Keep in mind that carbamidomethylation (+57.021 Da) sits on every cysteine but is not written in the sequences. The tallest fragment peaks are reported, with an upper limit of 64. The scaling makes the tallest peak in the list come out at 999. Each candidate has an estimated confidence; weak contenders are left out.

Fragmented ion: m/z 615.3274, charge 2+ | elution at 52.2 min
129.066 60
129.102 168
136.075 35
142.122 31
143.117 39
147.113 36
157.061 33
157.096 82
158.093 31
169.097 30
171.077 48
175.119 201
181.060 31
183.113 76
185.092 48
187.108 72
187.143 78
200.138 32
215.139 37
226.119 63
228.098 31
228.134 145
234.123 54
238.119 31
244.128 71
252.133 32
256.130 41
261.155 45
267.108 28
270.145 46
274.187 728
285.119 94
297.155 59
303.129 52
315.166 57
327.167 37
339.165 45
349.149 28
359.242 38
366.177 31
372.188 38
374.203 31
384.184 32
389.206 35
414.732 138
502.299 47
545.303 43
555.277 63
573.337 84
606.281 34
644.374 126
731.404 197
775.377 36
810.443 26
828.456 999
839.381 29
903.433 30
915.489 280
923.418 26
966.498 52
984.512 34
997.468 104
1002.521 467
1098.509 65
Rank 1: AGVSSPSAALDVR
Estimated confidence: secure
Modifications: none | Calculated monoisotopic mass: 1228.6412 Da | Bonds covered: 10 of 12 | Protein: Xaa-Pro aminopeptidase (pepP, Q1LRA8) | Taxon: Cupriavidus metallidurans | Precursor neutral mass: 1228.640 Da | Stretches of unproven order: A1-G2, L10-D11
Interpreted peaks: 175.119 = y1, 274.187 = y2, 502.299 = y4, 573.337 = y5, 644.374 = y6, 731.404 = y7, 828.456 = y8, 414.732 = y8(2+), 915.489 = y9, 1002.521 = y10, 129.066 = b2, 228.134 = b3, 315.166 = b4, 158.093 = y1-17, 372.188 = y3-17, 810.443 = y8-18, 984.512 = y10-18, 297.155 = b4-18, 384.184 = b5-18, 200.138 = a3, 129.102 = internal GV-28, 157.096 = internal GV, 169.097 = internal VS-18, 185.092 = internal SP, 187.108 = internal VS, 226.119 = internal GVS-18, 238.119 = internal PSA-18, 244.128 = internal GVS, 256.130 = internal PSA, 327.167 = internal PSAA, 555.277 = internal PSAALD

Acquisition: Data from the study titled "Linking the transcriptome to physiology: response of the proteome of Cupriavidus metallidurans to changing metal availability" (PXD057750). organism=Cupriavidus metallidurans CH34. Recorded for this sample: medium: Tris-buffered mineral salt medium with sodium gluconate. The enzyme used for digestion was trypsin. Mass spectrometer Orbitrap Exploris 480, fragmentation HCD.